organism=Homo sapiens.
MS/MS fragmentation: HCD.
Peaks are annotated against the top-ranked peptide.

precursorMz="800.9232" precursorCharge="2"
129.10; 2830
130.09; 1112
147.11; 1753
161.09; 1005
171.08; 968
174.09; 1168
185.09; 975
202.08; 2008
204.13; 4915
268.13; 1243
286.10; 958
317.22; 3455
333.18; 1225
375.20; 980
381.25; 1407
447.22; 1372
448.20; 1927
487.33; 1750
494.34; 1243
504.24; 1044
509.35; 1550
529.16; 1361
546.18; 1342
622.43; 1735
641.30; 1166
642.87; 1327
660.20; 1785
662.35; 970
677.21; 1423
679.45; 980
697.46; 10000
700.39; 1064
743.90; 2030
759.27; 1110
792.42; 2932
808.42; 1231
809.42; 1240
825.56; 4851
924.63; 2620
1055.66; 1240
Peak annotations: 147.11 is y1 +K, 204.13 is y2 +G, 317.22 is y3 +L, 487.33 is y5 +GL, 697.46 is y7 +PL, 825.56 is y8 +K, 924.63 is y9 +V, 642.87 is y12^2+ +NN[+0.9840]M, 700.39 is y13^2+ +D, 743.90 is y14^2+ +S, 202.08 is b2 +NS, 546.18 is b5 +DNN[+0.9840], 677.21 is b6 +M, 129.10 is y1-H2O, 130.09 is y1-NH3, 529.16 is b5-NH3, 660.20 is b6-NH3, 759.27 is b7-NH3, 174.09 is a2, 792.42 is precursor-NH3^2+, 381.25 is internal-PLGL, 494.34 is internal-PLGLL
Putative peptide: NSDNN[+0.9840]MVKPLGLLGK
Reliability: moderate
Runners-up: NSDN[+0.9840]NMVKPLGLLGK [very low]
The doubt is over which residue is modified.
Protein's organism: Homo sapiens